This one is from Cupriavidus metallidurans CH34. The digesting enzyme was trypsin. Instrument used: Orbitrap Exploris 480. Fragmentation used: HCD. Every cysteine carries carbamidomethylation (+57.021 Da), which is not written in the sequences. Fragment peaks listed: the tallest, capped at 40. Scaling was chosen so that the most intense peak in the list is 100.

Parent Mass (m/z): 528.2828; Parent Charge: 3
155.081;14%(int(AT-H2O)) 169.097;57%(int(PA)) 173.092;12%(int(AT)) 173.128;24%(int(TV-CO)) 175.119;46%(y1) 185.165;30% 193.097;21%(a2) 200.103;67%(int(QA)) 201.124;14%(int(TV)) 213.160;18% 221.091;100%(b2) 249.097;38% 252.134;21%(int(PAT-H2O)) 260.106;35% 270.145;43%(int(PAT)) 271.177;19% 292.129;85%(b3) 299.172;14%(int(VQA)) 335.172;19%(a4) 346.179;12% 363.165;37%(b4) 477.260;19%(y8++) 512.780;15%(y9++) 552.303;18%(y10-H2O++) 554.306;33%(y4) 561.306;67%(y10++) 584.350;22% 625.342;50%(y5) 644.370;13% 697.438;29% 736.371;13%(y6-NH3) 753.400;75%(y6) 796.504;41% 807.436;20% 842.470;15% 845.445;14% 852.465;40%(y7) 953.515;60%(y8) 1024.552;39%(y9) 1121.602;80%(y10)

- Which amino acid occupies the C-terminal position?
  R (arginine).

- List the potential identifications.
  * YGAAVPATVQAHLER, probability 99%

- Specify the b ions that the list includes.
  b2, b3 and b4.

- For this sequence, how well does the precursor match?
  The computed m/z is 528.2827; the error is therefore +0.1 ppm.

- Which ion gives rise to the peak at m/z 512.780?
  m/z 512.780: y9++, the last 9 residues (ATVQAHLER), charge 2+.

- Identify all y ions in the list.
  y1, y4, y5, y6, y7, y8, y9 and y10.